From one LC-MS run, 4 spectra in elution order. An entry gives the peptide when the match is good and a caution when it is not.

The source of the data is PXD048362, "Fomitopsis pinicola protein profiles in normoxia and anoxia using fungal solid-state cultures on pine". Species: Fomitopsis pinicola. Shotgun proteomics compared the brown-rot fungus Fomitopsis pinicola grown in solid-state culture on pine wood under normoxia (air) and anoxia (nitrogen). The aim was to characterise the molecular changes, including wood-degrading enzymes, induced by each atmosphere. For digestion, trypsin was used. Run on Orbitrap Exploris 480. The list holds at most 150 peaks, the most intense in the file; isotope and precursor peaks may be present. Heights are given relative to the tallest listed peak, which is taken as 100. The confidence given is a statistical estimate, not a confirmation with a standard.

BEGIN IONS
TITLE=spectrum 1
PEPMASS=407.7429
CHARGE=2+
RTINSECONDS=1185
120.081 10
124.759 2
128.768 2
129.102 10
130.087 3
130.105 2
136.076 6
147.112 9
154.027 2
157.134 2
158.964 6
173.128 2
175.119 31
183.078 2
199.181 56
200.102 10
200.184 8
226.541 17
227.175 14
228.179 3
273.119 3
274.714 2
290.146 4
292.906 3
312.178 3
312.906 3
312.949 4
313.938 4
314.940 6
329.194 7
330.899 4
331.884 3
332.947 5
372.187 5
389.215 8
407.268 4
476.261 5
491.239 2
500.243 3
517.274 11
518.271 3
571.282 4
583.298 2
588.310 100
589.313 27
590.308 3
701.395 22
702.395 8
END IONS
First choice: ILAQVDR [95%]
Peak assignments: 588.310 is y5; 199.181 is a2; 175.119 is y1; 589.313 is y5 M+1; 701.395 is y6; 227.175 is b2; 517.274 is y4; 200.102 is internal AQ; 389.215 is y3; 702.395 is y6 M+1; 200.184 is a2 M+1; 372.187 is y3-NH3; 571.282 is y5-NH3; 290.146 is y2; 273.119 is y2-NH3; 228.179 is b2 M+1; 500.243 is y4-NH3

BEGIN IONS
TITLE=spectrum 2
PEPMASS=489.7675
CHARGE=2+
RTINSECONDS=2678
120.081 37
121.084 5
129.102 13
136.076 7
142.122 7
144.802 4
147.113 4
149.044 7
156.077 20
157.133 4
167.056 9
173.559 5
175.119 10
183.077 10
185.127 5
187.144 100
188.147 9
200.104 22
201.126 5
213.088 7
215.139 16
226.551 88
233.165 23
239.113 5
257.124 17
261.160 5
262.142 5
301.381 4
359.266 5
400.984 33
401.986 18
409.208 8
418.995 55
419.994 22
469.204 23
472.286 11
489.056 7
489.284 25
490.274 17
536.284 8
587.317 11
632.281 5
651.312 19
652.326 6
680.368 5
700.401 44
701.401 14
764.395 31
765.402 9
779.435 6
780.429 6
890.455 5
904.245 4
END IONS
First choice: none found

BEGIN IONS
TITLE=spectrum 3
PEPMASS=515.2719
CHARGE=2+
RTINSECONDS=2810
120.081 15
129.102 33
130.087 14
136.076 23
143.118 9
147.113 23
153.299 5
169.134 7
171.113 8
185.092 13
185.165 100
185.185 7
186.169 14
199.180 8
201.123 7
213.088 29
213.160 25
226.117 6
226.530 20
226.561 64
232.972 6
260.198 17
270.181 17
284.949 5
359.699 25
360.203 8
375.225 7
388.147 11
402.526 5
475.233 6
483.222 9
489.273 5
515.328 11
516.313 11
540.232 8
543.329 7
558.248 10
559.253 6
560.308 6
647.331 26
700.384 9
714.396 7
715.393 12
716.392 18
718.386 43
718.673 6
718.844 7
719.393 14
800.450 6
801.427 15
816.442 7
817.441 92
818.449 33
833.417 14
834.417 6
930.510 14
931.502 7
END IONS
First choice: unidentified

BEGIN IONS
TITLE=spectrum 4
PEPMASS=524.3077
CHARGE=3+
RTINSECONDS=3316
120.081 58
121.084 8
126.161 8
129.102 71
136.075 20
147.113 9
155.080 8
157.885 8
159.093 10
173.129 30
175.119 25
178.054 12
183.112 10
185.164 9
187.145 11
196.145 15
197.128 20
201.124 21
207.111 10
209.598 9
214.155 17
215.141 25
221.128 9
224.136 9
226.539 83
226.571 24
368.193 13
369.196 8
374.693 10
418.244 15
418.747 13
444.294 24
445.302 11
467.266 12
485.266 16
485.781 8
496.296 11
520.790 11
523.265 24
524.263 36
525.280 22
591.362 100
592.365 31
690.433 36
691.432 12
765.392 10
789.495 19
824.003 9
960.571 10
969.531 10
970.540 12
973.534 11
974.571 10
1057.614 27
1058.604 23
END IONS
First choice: QLGSKPGNVVFGLVR [99%]
Peak assignments: 591.362 is y5; 120.081 is Imm-F; 690.433 is y6; 592.365 is y5 M+1; 1057.614 is y10; 175.119 is y1; 444.294 is y4; 789.495 is y7; 214.155 is a2; 368.193 is b4-H2O; 691.432 is y6 M+1; 520.790 is y10-NH3^2; 496.296 is b5-H2O; 960.571 is y9; 765.392 is b8-NH3; 224.136 is b2-H2O; 121.084 is Imm-F M+1